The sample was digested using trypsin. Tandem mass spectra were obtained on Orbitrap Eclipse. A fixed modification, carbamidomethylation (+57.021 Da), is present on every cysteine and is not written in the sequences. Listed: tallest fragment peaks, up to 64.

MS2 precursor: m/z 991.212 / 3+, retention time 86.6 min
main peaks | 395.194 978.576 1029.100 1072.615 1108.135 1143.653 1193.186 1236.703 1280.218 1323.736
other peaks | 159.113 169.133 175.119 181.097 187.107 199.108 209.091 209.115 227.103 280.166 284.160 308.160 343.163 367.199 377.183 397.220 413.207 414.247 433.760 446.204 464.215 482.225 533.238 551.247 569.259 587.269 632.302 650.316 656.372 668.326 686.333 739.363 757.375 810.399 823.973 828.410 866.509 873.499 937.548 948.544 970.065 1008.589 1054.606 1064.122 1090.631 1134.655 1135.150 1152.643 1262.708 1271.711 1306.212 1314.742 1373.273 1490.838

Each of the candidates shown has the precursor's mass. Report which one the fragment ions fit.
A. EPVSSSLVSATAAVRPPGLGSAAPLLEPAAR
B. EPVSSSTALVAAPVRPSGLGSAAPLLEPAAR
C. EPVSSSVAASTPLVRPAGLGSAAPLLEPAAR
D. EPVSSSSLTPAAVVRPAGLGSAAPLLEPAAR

C - EPVSSSVAASTPLVRPAGLGSAAPLLEPAAR. The b and y ions that match come to 16 for A, 16 for B, 27 for C and 19 for D.

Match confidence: very strong, 99%
Fragment matches: 175.119 y1 | 414.247 y4 | 656.372 y6 | 866.509 y8 | 433.760 y8²⁺ | 937.548 y9 | 1008.589 y10 | 1152.643 y12 | 1490.838 y16 | 823.973 y17²⁺ | 873.499 y18²⁺ | 978.576 y20²⁺ | 1029.100 y21²⁺ | 1072.615 y22²⁺ | 1108.135 y23²⁺ | 1143.653 y24²⁺ | 1193.186 y25²⁺ | 1236.703 y26²⁺ | 1280.218 y27²⁺ | 1323.736 y28²⁺ | 1373.273 y29²⁺ | 227.103 b2 | 413.207 b4 | 587.269 b6 | 686.333 b7 | 757.375 b8 | 828.410 b9 | 397.220 y4-NH3 | 970.065 y20-NH3²⁺ | 1134.655 y24-H2O²⁺ | 1135.150 y24-NH3²⁺ | 1271.711 y27-NH3²⁺ | 1314.742 y28-H2O²⁺ | 209.091 b2-H2O | 308.160 b3-H2O | 395.194 b4-H2O | 482.225 b5-H2O | 569.259 b6-H2O | 668.326 b7-H2O | 739.363 b8-H2O | 810.399 b9-H2O | 199.108 a2 | 159.113 VS-CO internal | 187.107 VS internal | 284.160 PVS internal